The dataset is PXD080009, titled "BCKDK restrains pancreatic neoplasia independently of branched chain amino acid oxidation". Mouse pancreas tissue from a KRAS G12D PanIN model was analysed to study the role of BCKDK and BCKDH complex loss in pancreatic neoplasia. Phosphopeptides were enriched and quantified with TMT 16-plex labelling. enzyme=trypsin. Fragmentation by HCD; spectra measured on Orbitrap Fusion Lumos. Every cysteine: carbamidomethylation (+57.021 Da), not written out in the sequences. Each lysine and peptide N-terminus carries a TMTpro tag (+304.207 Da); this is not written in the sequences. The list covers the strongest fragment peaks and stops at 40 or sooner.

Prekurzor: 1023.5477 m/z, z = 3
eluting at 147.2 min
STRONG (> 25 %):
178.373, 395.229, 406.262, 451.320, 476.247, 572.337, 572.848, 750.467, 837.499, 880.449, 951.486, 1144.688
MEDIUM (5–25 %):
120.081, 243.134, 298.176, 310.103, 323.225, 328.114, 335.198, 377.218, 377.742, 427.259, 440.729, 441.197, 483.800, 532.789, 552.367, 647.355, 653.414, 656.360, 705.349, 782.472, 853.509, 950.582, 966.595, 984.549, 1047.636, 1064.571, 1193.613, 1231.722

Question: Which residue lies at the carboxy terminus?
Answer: It is lysine (K).

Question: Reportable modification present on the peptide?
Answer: Yes. Modification list: phosphorylation on S3.

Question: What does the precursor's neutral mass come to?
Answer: It is 3067.621 Da, since (m/z − 1.00728) × 3 gives that value.

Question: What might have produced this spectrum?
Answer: TPS(ph)PLALEDTVELSSPPLSPTTK (prob. 98%)

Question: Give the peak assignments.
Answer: y4+ = 750.467 | y8+ = 1144.688 | y8++ = 572.848 | b1+ = 406.262 | b6+ = 951.486 | y5+ = 837.499 | y1+ = 451.320 | b3-H3PO4+ = 572.337 | internal SPPL = 395.229 | b5+ = 880.449 | b7+ = 1064.571 | y2+ = 552.367 | y7+ = 1047.636 | b6-H3PO4+ = 853.509 | b5-H3PO4+ = 782.472 | y9+ = 1231.722 | b7-H3PO4+ = 966.595 | internal LE = 243.134 | y3+ = 653.414 | b8+ = 1193.613 | internal PLS = 298.176 | y6+ = 950.582

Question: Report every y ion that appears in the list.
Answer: y1, y2, y3, y4, y5, y6, y7, y8 and y9.

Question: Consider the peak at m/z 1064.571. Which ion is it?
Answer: Identity of m/z 1064.571: b7+ - the first 7 residues (TPSPLAL), charge 1+.

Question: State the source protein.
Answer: Lymphocyte-specific protein 1 (Lsp1, P19973), residues 166 to 188.

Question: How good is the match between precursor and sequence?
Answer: The expected m/z is 1023.5482, making the error -0.5 ppm.